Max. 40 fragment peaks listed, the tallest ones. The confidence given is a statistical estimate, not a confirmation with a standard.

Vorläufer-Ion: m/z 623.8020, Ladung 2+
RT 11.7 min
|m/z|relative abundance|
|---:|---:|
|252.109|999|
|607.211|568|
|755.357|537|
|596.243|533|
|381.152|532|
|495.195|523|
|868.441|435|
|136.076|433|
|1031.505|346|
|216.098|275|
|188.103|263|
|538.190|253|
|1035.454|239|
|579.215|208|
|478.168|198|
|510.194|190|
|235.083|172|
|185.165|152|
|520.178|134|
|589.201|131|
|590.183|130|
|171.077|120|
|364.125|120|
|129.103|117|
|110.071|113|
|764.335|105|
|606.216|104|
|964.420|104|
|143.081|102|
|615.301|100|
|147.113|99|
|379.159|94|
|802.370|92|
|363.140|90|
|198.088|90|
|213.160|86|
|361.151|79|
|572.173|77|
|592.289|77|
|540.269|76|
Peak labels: 147.113 y1 +K | 540.269 y4 +TYE | 755.357 y6 +SQ | 868.441 y7 +I | 1031.505 y8 +Y | 216.098 b2 +NT | 379.159 b3 +Y | 129.103 y1-H2O | 198.088 b2-H2O | 361.151 b3-H2O | 188.103 a2 | 136.076 imm Y
Ranked matches:
1. NTYISQTYEK | confident
PTMs: none
Chemical formula: C55H83N13O20
Calculated mass: 1245.5877 Da
Precursor error: +1.4 ppm
Explained intensity: 31%
Backbone bonds with an ion: 5 of 9
Observed mass: 1245.589 Da
Order not shown by the fragments: N1-T2, S5-Q6, T7-E9

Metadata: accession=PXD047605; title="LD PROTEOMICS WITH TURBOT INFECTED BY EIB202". Organism(s): Scophthalmus maximus. Experimental condition: material: liver lipid droplets; time: 48 hours post-injection; treatment: PBS injection (control). Proteolysis was carried out with trypsin. Fragmentation was carried out by HCD, with Q Exactive HF as the instrument.